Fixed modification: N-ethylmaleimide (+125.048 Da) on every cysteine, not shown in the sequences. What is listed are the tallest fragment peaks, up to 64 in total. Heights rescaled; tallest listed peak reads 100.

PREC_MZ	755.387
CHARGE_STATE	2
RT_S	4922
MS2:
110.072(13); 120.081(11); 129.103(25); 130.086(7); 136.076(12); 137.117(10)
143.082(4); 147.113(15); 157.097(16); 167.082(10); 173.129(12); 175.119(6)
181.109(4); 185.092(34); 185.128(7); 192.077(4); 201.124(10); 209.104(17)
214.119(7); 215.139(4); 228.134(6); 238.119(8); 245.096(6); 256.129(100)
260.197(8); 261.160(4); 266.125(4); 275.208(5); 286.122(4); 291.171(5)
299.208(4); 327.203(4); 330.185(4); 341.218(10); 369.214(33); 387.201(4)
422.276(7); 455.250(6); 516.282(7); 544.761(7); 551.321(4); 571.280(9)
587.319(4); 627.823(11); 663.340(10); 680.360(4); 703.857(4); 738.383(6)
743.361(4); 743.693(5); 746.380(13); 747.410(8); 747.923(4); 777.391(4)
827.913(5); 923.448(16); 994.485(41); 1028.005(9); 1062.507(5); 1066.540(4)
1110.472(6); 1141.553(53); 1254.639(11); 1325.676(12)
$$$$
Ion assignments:
* 256.13 = b3
* 1141.55 = y9
* 994.49 = y8
* 185.09 = b2
* 369.21 = b4
* 129.10 = y1-H2O
* 923.45 = y7
* 157.10 = a2
* 147.11 = y1
* 746.38 = parent-H2O^2+
* 1325.68 = y11
* 1254.64 = y10
* 627.82 = y10^2+
* 120.08 = imm(F)
* 341.22 = a4
* 663.34 = y11^2+
* 167.08 = b2-H2O
* 571.28 = y9^2+
* 238.12 = b3-H2O
* 516.28 = b5
* 185.13 = int. AL
* 130.09 = y1-NH3
* 422.28 = y3
* 228.13 = a3
* 275.21 = y2
* 261.16 = int. LF
* 551.32 = y4
* 680.36 = y5
* 143.08 = int. AA
* 587.32 = b6
Match: [+42.0106]-AAALFANEEEFKK
Certainty: moderate, 80%
Not ruled out: other [very weak, 20%]
Neutral mass: 1508.759 Da

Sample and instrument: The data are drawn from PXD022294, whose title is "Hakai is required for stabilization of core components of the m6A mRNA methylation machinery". The origin of the sample is Drosophila melanogaster. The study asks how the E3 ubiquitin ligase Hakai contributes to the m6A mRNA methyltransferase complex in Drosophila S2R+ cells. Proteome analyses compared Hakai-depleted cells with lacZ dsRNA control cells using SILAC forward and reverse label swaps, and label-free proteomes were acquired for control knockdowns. The sample: strain: S2R+; material: cells; silac mix: Hakai knockdown (heavy) vs lacZ control knockdown (light), forward. Proteolytic enzyme: trypsin. Instrument and fragmentation method: Q Exactive Plus, HCD.